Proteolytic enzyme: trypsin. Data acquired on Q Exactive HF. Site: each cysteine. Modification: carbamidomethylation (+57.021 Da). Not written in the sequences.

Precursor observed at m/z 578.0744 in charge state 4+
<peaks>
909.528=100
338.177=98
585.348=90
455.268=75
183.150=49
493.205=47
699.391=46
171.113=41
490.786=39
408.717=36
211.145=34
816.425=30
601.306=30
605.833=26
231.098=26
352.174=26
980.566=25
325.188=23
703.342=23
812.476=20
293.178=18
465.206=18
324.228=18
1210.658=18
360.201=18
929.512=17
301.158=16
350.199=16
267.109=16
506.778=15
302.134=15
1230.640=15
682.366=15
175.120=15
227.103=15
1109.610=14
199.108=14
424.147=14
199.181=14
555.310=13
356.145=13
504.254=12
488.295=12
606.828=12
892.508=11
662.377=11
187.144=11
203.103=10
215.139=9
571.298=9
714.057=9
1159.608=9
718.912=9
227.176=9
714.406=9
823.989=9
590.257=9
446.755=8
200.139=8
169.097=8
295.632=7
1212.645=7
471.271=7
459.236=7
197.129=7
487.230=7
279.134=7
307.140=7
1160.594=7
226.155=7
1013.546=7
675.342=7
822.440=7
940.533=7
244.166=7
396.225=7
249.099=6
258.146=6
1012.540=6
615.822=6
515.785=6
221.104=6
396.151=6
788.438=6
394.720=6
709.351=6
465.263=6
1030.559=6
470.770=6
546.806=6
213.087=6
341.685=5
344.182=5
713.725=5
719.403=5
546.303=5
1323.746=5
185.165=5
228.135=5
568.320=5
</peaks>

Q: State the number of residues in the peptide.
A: 21 residues.

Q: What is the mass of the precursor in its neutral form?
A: Computed: 2308.268 Da. Method: (m/z − 1.00728) × 4.

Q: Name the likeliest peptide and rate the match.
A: VAPEEHPILLTEAPLNPKANR
Estimated confidence: near certain, 99%

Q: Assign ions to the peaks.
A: y8 (909.528); y5 (585.348); y8 2+ (455.268); PI-CO internal (183.150); PEEH internal (493.205); y6 (699.391); b2 (171.113); y9 2+ (490.786); PI internal (211.145); y11 2+ (605.833); TE internal (231.098); y9 (980.566); PLN internal (325.188); PEEHPI internal (703.342); y7 (812.476); y5 2+ (293.178); PIL internal (324.228); y11 (1210.658); y3 (360.201); y6 2+ (350.199); EH internal (267.109); TEA internal (302.134); y6-NH3 (682.366); y1 (175.120); PE internal (227.103); y10 (1109.610); PE-CO internal (199.108); IL-CO internal (199.181); y10 2+ (555.310); PEE internal (356.145); y4 (488.295); y16 2+ (892.508); y12 2+ (662.377); LT-CO internal (187.144); TE-CO internal (203.103); LT internal (215.139); y19 3+ M+1 (714.057); y13 2+ (718.912); IL internal (227.176); y15 2+ (823.989); PEEHP internal (590.257); y8-NH3 2+ (446.755); KA internal (200.139); AP internal (169.097); y4-NH3 (471.271); LT-H2O internal (197.129); PK internal (226.155); APLN internal (396.225); EH-H2O internal (249.099); EEH internal (396.151); y10-H2O 2+ M+1 (546.806); TE-H2O internal (213.087); y6-NH3 2+ (341.685); LTE internal (344.182); y19 3+ (713.725); y10-H2O 2+ (546.303); y12 (1323.746); LN internal (228.135); y5-NH3 (568.320)

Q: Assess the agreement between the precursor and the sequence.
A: Theory gives m/z 578.0708; the error is then +6.3 ppm.